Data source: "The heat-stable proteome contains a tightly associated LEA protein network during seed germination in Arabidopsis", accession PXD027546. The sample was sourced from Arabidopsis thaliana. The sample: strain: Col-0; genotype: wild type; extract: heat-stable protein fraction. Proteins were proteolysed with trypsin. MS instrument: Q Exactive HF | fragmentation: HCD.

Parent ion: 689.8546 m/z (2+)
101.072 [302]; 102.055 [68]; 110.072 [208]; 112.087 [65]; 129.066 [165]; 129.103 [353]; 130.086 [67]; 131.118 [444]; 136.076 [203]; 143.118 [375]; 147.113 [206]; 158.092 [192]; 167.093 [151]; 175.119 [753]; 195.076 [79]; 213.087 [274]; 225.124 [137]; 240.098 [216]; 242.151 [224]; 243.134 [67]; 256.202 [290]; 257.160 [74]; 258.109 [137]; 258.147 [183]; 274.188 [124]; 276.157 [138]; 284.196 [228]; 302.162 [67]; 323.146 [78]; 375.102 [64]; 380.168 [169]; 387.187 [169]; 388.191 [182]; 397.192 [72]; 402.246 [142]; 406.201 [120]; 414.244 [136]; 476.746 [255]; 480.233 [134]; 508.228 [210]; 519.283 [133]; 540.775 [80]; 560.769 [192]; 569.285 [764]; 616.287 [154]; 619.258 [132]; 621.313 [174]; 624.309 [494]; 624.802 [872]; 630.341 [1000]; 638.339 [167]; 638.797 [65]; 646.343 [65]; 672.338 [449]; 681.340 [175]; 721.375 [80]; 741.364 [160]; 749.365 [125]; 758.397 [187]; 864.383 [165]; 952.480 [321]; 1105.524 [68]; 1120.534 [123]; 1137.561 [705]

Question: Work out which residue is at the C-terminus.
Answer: That is arginine (R).

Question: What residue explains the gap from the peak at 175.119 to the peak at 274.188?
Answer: The match is valine (V): gap 99.069, residue mass 99.068.

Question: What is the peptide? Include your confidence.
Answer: LQGQH[+57.0215]QPMQVR
Confidence: probable
Next best: none close

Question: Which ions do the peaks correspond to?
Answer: {"101.072": "imm(Q)", "110.072": "imm(H)", "112.087": "imm(R-NH3)", "158.092": "y(1)-NH3", "175.119": "y(1)", "225.124": "b(2)-NH3", "242.151": "b(2)", "257.160": "y(2)-NH3", "274.188": "y(2)", "323.146": "int. QH[+57.0215]", "380.168": "int. GQH[+57.0215]", "402.246": "y(3)", "476.746": "y(7)^2", "480.233": "b(8)-H2O^2", "508.228": "int. QGQH[+57.0215]", "540.775": "y(8)^2", "560.769": "y(9)-NH3^2", "569.285": "y(9)^2", "621.313": "b(5)", "624.802": "y(10)-NH3^2", "630.341": "y(5)", "681.340": "precursor-NH3^2", "721.375": "a(6)", "749.365": "b(6)", "758.397": "y(6)", "952.480": "y(7)", "1105.524": "b(9)", "1120.534": "y(9)-NH3", "1137.561": "y(9)"}

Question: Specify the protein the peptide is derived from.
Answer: 2S seed storage protein 1 (AT2S1, P15457), residues 122 to 132 (shared; other genes: 1).